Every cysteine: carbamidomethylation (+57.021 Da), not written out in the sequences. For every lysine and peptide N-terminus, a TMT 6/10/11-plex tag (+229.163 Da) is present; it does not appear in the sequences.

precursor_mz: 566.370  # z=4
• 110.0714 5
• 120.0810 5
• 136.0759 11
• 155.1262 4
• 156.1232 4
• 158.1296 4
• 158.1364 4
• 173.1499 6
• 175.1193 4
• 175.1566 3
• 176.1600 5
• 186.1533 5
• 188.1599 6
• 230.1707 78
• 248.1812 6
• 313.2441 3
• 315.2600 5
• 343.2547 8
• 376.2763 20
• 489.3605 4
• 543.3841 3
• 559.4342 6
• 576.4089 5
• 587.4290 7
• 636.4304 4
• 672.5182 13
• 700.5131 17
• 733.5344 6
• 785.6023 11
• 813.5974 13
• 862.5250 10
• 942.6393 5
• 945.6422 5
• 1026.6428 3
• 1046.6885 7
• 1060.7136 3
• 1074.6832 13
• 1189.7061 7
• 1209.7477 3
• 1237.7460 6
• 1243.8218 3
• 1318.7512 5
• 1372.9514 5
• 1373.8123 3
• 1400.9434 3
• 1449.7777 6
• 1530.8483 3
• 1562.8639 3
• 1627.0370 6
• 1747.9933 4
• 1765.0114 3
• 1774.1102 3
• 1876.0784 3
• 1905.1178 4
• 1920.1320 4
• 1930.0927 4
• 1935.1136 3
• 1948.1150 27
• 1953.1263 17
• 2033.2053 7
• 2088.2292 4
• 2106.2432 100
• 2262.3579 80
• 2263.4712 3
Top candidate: KLLETKPEFLK
P(correct): 99%
Modified residues: only the fixed ones; Theoretical neutral mass: 2261.4534 Da; Explained intensity: 33%; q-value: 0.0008; Protein: Rho GTPase-activating protein 35 (ARHGAP35, Q9NRY4); Observed mass: 2261.451 Da
Interpreted peaks: 120.0810 = imm. F, 230.1707 = intact tag, 376.2763 = y1, 489.3605 = y2, 559.4342 = a1, 587.4290 = b1, 636.4304 = y3, 672.5182 = a2, 700.5131 = b2, 785.6023 = a3, 813.5974 = b3, 862.5250 = y5, 942.6393 = b4, 1372.9514 = a6, 1400.9434 = b6, 1627.0370 = b8, 1774.1102 = b9

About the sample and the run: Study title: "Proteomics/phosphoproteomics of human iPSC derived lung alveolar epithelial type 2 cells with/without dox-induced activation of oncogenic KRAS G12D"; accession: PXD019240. Source species: Homo sapiens. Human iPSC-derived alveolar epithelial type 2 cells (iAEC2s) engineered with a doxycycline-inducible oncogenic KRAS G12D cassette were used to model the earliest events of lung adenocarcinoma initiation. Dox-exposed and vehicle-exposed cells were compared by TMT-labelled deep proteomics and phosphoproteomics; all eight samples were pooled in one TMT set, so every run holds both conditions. The sample: strain: iPSC line with NKX2-1 GFP and SFTPC tdTomato reporters; material: iPSC-derived alveolar epithelial type 2 cells; genotype: doxycycline-inducible KRAS G12D in AAVS1; extract: whole proteome; tmt mix: doxycycline vs vehicle. Cleavage enzyme: trypsin. Acquisition was done on Q Exactive HF-X. Charge deconvolution was applied to those fragments whose charge was readable.